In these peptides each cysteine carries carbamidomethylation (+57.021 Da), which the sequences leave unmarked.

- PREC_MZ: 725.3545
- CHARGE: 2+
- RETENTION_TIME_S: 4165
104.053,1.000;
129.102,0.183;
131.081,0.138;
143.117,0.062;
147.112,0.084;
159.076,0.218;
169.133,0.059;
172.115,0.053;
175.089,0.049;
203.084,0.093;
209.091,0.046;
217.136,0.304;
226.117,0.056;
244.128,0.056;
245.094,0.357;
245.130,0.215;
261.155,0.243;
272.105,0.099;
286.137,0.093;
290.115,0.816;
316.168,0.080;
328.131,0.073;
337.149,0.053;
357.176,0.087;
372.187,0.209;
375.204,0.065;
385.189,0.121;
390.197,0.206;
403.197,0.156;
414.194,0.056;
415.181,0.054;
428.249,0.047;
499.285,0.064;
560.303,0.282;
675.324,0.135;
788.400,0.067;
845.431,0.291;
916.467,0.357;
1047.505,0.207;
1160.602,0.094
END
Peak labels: 147.112 -> y1 +K; 261.155 -> y2 +N; 390.197 -> y3 +E; 560.303 -> y5 +GI; 675.324 -> y6 +D; 788.400 -> y7 +L; 845.431 -> y8 +G; 916.467 -> y9 +A; 1047.505 -> y10 +M; 1160.602 -> y11 +L; 159.076 -> b2 +SA; 290.115 -> b3 +M; 403.197 -> b4 +L; 129.102 -> y1-H2O; 244.128 -> y2-NH3; 372.187 -> y3-H2O; 272.105 -> b3-H2O; 385.189 -> b4-H2O; 131.081 -> a2; 375.204 -> a4; 175.089 -> int. AM-CO; 203.084 -> int. AM; 217.136 -> int. ML-CO; 245.130 -> int. ML; 286.137 -> int. GLD; 316.168 -> int. AML; 357.176 -> int. IEN; 414.194 -> int. GIEN; 415.181 -> int. DGIE; 104.053 -> imm. M
Putative peptide: SAMLMAGLDGIENK, probability 99%
Mods: none; Precursor error: -4.1 ppm; Matched intensity: 87%; Protein: Glutamine synthetase (glnA, A0A0K2G9R8); Neutral mass: 1448.694 Da; Peptide ends: one end was not made by the enzyme

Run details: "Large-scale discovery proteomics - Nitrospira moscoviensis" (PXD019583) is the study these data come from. Sample organism: Nitrospira moscoviensis. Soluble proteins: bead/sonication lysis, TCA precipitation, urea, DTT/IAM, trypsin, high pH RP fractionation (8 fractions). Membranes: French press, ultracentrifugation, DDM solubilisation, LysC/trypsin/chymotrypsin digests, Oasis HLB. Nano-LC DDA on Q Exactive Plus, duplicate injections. Sample details: run type: fraction series; strain: M-1; genome: NZ_CP011801.1; material: cells; medium: NOB mineral salts medium with nitrite; setting: membrane bioreactor, steady state; extract: soluble protein fraction, high pH reversed-phase fractionated; fraction: high pH fraction 5. Digestion protease: trypsin.